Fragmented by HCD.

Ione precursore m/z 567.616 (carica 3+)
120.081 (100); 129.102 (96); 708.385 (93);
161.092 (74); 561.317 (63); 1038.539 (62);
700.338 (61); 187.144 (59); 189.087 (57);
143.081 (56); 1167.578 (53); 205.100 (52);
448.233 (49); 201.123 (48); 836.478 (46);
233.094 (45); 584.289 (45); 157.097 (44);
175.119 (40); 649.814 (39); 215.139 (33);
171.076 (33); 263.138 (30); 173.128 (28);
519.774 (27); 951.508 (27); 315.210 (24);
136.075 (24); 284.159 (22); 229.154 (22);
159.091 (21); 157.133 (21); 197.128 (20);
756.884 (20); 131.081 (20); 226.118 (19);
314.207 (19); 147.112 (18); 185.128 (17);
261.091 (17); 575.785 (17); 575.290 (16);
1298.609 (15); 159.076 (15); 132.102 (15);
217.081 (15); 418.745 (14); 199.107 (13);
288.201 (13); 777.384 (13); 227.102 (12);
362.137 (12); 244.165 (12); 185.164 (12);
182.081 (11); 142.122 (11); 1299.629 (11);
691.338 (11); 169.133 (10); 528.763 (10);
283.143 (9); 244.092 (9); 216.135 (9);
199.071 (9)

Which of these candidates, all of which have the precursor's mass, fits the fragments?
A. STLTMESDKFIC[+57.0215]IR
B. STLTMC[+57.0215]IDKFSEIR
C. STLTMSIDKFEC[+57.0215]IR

Candidate A.

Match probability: 99%
Interpreted peaks: 175.119 is y1 | 288.201 is y2 | 448.233 is y3 | 561.317 is y4 | 708.385 is y5 | 836.478 is y6 | 418.745 is y6^2 | 951.508 is y7 | 1038.539 is y8 | 519.774 is y8^2 | 1167.578 is y9 | 584.289 is y9^2 | 1298.609 is y10 | 649.814 is y10^2 | 700.338 is y11^2 | 756.884 is y12^2 | 189.087 is b2 | 575.290 is y9-H2O^2 | 575.785 is y9-NH3^2 | 691.338 is y11-H2O^2 | 171.076 is b2-H2O | 284.159 is b3-H2O | 161.092 is a2 | 187.144 is TL-CO internal | 197.128 is TL-H2O internal | 199.071 is ES-H2O internal | 205.100 is TM-CO internal | 215.139 is TL internal | 217.081 is ES internal | 233.094 is TM internal | 261.091 is ME internal | 362.137 is TME internal | 120.081 is imm. F